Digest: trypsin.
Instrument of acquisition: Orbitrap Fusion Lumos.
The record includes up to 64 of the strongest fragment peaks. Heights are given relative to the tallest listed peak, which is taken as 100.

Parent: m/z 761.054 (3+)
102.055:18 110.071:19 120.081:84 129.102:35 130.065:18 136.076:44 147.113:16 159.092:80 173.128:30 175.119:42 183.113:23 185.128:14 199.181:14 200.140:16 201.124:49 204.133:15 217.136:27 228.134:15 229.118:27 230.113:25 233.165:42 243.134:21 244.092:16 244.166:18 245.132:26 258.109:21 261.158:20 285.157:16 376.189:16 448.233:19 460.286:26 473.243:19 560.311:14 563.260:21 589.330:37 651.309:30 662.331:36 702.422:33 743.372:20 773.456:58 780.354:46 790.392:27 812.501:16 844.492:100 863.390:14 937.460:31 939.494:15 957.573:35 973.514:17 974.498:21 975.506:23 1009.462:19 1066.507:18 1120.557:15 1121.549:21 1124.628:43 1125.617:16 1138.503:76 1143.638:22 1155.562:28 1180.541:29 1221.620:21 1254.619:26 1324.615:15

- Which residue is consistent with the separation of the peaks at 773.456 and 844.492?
  The gap comes to 71.036. The residue that fits is alanine (A), residue mass 71.037.

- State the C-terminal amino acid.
  The residue is arginine (R).

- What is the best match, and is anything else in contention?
  HDVDALETQEWLAALESVVR
Conf.: 99%
Other candidates: none

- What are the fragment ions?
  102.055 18 immonium E
110.071 19 immonium H
120.081 84 ?
129.102 35 ?
130.065 18 ?
136.076 44 ?
147.113 16 ?
159.092 80 immonium W
173.128 30 ?
175.119 42 y1
183.113 23 ?
185.128 14 ?
199.181 14 ?
200.140 16 ?
201.124 49 ?
204.133 15 ?
217.136 27 ?
228.134 15 ?
229.118 27 ?
230.113 25 ?
233.165 42 ?
243.134 21 ?
244.092 16 ?
244.166 18 ?
245.132 26 ?
258.109 21 ?
261.158 20 ?
285.157 16 ?
376.189 16 ?
448.233 19 ?
460.286 26 y4
473.243 19 ?
560.311 14 ?
563.260 21 ?
589.330 37 y5
651.309 30 b6
662.331 36 ?
702.422 33 y6
743.372 20 ?
773.456 58 y7
780.354 46 b7
790.392 27 ?
812.501 16 ?
844.492 100 y8
863.390 14 b8-H2O
937.460 31 ?
939.494 15 ?
957.573 35 y9
973.514 17 ?
974.498 21 ?
975.506 23 ?
1009.462 19 b9
1066.507 18 ?
1120.557 15 ?
1121.549 21 ?
1124.628 43 ?
1125.617 16 ?
1138.503 76 b10
1143.638 22 ?
1155.562 28 ?
1180.541 29 ?
1221.620 21 ?
1254.619 26 ?
1324.615 15 ?